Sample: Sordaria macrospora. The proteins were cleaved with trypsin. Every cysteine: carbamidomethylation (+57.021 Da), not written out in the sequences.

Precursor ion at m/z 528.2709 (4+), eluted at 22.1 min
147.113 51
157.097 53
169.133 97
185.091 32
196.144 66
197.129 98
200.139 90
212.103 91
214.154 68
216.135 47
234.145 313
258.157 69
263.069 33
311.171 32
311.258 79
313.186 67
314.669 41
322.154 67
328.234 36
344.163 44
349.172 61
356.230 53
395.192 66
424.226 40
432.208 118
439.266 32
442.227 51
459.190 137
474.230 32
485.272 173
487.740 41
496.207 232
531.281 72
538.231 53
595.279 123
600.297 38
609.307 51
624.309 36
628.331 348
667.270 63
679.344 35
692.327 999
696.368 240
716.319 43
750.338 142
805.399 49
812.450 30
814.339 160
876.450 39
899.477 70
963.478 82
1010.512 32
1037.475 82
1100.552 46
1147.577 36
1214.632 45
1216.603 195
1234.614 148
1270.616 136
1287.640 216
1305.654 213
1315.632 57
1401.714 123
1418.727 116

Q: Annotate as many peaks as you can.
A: 147.113 y1 +K, 234.145 y2 +S, 349.172 y3 +D, 496.207 y4 +M[Oxidation], 595.279 y5 +V, 692.327 y6 +P, 876.450 y8 +AL, 963.478 y9 +S, 1100.552 y10 +H, 1315.632 y12 +TN, 200.139 b2 +AK, 356.230 b4 +GV, 485.272 b5 +E, 696.368 b7 +PN, 1147.577 b11, 1234.614 b12 +S, 1305.654 b13 +A, 1418.727 b14 +L, 216.135 y2-H2O, 432.208 y4-CH4SO, 531.281 y5-CH4SO, 628.331 y6-CH4SO, 812.450 y8-CH4SO, 899.477 y9-CH4SO, 679.344 b7-NH3, 1216.603 b12-H2O, 1287.640 b13-H2O, 1401.714 b14-NH3, 328.234 a4, 157.097 int GV, 169.133 int PV-CO, 197.129 int PV, 212.103 int PN, 263.069 int M[Oxidation]D, 311.171 int PNV, 344.163 int PVM[Oxidation], 459.190 int PVM[Oxidation]D

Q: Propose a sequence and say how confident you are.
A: AKGVEPNVTNHSALPVM[Oxidation]DSK
Confidence: 0.99

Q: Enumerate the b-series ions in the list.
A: b2, b4, b5, b7, b11, b12, b13 and b14.

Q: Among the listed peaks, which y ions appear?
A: y1, y2, y3, y4, y5, y6, y8, y9, y10 and y12.

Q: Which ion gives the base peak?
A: The signal at m/z 692.327 corresponds to y6, namely the last 6 residues (PVMDSK), charge 1+.